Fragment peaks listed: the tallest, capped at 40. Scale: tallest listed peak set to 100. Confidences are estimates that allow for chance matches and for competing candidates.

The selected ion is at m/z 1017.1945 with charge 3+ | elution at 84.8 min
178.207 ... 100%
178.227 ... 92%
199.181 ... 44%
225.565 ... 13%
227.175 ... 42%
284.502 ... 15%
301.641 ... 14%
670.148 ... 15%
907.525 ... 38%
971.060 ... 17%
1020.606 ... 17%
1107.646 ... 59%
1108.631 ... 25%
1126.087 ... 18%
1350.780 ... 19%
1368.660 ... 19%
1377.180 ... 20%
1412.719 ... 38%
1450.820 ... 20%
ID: LLAGEEDALNQTSEQTK(gg)SLSSNFILVK
Match probability: 60%
Fragment annotation:
* 907.525 = y8
* 1020.606 = y9
* 1107.646 = y10
* 1450.820 = y12
* 1126.087 = y19^2+
* 227.175 = b2
* 199.181 = a2

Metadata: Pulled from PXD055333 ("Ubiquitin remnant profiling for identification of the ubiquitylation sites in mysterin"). Organism: Homo sapiens. Experimental condition: strain: HEK293T; material: cells; genotype: mysterin RING finger and ATPase mutant (H4014N/K2426A/K2775A) overexpression; extract: K-ε-GG ubiquitin remnant peptide enrichment. The proteins were cleaved with trypsin. Spectra were recorded on Orbitrap Fusion Lumos using HCD fragmentation.